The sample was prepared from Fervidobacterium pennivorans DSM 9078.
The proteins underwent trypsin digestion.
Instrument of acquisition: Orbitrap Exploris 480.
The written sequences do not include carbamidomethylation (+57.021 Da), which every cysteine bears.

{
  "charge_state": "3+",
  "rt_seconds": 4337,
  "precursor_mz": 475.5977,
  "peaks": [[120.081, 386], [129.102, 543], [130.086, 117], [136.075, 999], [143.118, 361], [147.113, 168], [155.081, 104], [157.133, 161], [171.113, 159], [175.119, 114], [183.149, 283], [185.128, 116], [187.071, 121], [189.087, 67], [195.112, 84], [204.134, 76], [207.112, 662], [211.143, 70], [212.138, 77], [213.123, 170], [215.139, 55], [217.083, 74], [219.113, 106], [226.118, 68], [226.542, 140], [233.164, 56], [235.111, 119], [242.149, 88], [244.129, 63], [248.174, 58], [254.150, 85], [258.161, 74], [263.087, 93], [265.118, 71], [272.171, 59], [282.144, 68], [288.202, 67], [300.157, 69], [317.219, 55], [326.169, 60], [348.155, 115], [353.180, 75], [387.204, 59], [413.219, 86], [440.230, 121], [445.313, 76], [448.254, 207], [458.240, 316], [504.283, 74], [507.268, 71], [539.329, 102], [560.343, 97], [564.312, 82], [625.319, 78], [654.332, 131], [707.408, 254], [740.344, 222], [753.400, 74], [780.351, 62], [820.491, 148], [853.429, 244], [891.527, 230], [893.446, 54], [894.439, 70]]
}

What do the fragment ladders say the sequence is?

The neutral mass is 1423.771 Da for the 3+ precursor at m/z 475.5977.

y series read C-terminus first; origin at water plus a proton (19.018):
y1 147.113: +128.095 = K
y2 204.134: +57.021 = G
y3 317.219: +113.085 = L/I
y4 445.313: +128.094 = K
y5 560.343: +115.030 = D
y6 707.408: +147.065 = F
y7 820.491: +113.083 = L/I
y8 891.527: +71.036 = A
Difference between MH+ and the last y ion: 533.25 = an unread stretch

Together the steps give [gap 533.25]ALFDKLGK, with each open stretch written as its mass. Read L as L or I.

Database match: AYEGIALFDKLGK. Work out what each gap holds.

- AYEGI: calculated 533.249, observed 533.25
Whole peptide: calculated 1423.771 Da, measured 1423.771.

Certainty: 0.99
Fragment assignments: 120.081 imm(F), 129.102 y1-H2O, 130.086 y1-NH3, 136.075 imm(Y), 147.113 y1, 204.134 y2, 207.112 a2, 242.149 int. GIA, 282.144 int. EGI-H2O, 300.157 int. EGI, 317.219 y3, 445.313 y4, 504.283 int. LFDK, 560.343 y5, 707.408 y6, 820.491 y7, 891.527 y8